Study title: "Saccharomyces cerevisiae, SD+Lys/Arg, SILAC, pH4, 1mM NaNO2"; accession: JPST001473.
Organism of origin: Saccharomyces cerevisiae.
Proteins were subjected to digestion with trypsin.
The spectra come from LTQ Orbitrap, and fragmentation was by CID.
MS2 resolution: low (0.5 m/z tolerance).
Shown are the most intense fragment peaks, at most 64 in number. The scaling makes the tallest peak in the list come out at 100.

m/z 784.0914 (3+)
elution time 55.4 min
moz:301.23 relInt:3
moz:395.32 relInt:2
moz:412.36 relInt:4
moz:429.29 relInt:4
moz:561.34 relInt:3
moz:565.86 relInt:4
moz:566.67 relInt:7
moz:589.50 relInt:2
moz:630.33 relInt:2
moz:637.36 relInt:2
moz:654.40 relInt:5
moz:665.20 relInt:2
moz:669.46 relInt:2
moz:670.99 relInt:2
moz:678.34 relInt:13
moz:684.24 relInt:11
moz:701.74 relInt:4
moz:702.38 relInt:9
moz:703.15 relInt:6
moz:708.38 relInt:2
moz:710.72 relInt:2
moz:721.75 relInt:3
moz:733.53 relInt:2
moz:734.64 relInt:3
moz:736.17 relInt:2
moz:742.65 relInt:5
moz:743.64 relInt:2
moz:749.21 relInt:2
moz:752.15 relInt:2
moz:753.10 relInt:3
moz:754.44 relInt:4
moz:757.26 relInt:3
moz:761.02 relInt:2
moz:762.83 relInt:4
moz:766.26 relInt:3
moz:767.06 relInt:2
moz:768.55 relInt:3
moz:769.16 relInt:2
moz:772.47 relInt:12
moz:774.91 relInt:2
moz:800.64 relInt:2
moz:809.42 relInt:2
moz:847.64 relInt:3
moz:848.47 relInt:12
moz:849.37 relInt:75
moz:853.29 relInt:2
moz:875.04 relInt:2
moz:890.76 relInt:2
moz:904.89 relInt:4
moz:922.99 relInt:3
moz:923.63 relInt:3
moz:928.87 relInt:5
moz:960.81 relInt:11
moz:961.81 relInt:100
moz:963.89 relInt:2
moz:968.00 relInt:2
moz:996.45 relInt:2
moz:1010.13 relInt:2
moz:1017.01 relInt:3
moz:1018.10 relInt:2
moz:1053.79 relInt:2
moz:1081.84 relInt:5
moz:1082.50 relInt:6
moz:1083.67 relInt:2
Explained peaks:
y18^2 961.81
y16^2 849.37
y19-H2O^3 678.34
b7 848.47
y19^3 684.24
y13^2 702.38
b5 654.40
b3 429.29
b2 301.23
Assignment: WNQPQPPVPEPIAHLFPPGPK(+4)
Estimated confidence: secure, 99%
Modifications: a SILAC label on K21
Elemental formula: C113H160[2H]4N28O27
Backbone bonds with an ion: 5 of 20
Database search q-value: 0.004
Protein: Endoplasmic reticulum transmembrane helix translocase (SPF1, P39986)
Position in protein: 867-887